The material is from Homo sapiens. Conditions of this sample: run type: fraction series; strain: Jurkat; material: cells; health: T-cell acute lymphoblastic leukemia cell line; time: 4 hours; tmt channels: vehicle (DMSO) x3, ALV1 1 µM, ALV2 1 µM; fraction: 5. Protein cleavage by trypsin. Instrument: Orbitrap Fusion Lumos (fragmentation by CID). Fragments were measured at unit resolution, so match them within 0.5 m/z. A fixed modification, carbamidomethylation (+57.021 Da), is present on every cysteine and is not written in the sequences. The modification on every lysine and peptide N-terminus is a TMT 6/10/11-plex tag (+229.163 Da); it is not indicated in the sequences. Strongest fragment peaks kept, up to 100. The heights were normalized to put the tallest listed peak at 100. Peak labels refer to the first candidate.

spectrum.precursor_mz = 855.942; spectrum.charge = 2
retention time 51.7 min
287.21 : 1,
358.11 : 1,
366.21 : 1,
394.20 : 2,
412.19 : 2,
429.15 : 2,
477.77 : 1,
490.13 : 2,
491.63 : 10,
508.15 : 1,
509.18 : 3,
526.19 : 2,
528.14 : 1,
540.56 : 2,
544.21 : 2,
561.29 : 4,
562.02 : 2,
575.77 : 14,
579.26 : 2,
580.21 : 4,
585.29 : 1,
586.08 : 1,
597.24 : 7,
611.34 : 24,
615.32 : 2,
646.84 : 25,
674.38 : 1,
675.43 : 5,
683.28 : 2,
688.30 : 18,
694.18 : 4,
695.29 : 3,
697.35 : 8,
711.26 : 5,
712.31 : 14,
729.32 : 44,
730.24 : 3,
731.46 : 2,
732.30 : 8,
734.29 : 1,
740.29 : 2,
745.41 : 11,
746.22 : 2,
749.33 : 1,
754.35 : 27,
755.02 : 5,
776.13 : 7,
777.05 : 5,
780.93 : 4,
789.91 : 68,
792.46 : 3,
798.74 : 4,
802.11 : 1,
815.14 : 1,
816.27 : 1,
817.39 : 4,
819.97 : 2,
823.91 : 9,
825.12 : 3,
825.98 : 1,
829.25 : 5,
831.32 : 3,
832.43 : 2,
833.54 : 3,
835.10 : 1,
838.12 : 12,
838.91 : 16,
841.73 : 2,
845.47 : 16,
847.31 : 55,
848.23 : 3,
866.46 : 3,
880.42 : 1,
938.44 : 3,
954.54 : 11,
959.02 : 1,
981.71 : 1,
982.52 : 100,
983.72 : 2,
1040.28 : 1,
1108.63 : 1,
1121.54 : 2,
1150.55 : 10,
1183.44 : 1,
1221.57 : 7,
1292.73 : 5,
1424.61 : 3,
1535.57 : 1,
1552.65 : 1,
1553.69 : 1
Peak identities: 490.13 [y5], 491.63 [b8++], 544.21 [y6-NH3], 561.29 [y6], 575.77 [b10++], 611.34 [b11++], 646.84 [b12++], 688.30 [b13-H2O++], 697.35 [b13++], 711.26 [y8-H2O], 712.31 [y8-NH3], 729.32 [y8], 730.24 [y8 isotope], 732.30 [b6], 745.41 [b14-H2O++], 754.35 [b14++], 789.91 [b15++], 817.39 [a7], 845.47 [b7], 847.31 [parent-H2O++], 866.46 [y9], 954.54 [a8], 982.52 [b8], 1150.55 [b10], 1221.57 [b11], 1292.73 [b12], 1424.61 [y15]
ID: GPGSGFLHPAAATNAN
Match confidence: secure
Other contenders: -
Monoisotopic mass: 1709.8688 Da | Intensity explained: 74% | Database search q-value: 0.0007 | From protein: CCR4-NOT transcription complex subunit 4 (CNOT4, O95628) | Location: 448-463 | Residues whose order the peaks leave open: P2-F6, P9-A10